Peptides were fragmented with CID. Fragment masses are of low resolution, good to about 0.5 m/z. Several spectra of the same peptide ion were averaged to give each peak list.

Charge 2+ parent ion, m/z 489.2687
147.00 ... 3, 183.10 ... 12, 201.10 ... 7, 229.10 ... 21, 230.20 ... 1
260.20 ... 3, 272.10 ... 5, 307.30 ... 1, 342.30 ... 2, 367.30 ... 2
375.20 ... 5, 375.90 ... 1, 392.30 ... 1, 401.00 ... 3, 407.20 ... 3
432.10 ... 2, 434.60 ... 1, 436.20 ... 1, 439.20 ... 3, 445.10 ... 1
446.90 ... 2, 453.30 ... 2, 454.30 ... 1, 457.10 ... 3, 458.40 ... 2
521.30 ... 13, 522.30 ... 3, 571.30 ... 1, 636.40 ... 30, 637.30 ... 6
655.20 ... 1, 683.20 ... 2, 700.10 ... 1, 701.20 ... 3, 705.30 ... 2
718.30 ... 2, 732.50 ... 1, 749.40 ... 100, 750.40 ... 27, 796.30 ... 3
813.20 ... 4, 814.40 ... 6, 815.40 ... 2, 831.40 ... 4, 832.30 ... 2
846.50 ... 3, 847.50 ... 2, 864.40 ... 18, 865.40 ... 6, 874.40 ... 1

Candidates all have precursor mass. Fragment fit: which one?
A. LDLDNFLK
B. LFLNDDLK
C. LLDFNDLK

The peptide is LDLDNFLK (A). Matched b and y fragment ions: 14 for A, 6 for B and 9 for C.

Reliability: confident
Annotated peaks:
  147.00 y1
  201.10 a2
  229.10 b2
  260.20 y2
  342.30 b3
  375.20 y6++
  407.20 y3
  439.20 b4-H2O
  457.10 b4
  521.30 y4
  522.30 y4 13C
  571.30 b5
  636.40 y5
  637.30 y5 13C
  701.20 b6-NH3
  749.40 y6
  750.40 y6 13C
  814.40 b7-NH3
  815.40 b7-NH3 13C
  831.40 b7
  832.30 b7 13C
  846.50 y7-H2O
  847.50 y7-H2O 13C
  864.40 y7
  865.40 y7 13C